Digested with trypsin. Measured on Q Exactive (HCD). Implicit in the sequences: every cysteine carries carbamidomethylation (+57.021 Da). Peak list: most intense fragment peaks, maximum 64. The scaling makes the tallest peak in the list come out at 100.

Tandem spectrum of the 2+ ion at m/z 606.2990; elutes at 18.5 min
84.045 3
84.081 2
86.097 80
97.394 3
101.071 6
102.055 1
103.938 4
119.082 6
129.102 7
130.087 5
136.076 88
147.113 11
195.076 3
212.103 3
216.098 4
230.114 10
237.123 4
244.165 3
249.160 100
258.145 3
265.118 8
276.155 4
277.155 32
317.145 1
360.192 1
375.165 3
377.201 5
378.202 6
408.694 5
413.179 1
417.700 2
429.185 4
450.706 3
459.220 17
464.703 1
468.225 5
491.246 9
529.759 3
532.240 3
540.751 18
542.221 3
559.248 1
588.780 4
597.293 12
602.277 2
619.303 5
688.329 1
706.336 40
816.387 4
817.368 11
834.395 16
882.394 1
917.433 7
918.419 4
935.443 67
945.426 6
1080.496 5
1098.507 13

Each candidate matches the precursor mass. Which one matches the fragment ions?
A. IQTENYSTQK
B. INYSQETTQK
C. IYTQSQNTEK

It's C: IYTQSQNTEK. Matched b and y ions: 2 for A, 2 for B and 13 for C.

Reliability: confident
Explained peaks:
147.11: y(1)
276.16: y(2)
377.20: y(3)
491.25: y(4)
619.30: y(5)
706.34: y(6)
834.40: y(7)
417.70: y(7)++
935.44: y(8)
468.23: y(8)++
1098.51: y(9)
277.16: b(2)
378.20: b(3)
129.10: y(1)-H2O
130.09: y(1)-NH3
258.15: y(2)-H2O
602.28: y(5)-NH3
688.33: y(6)-H2O
816.39: y(7)-H2O
408.69: y(7)-H2O++
917.43: y(8)-H2O
459.22: y(8)-H2O++
1080.50: y(9)-H2O
540.75: y(9)-H2O++
360.19: b(3)-H2O
249.16: a(2)
597.29: prec-H2O++
212.10: int. TQ-H2O
216.10: int. QS
230.11: int. TQ
237.12: int. YT-CO
265.12: int. YT
317.15: int. TQS
84.05: immonium E-H2O
84.08: immonium K-NH3
86.10: immonium L/I
101.07: immonium Q
102.06: immonium E
136.08: immonium Y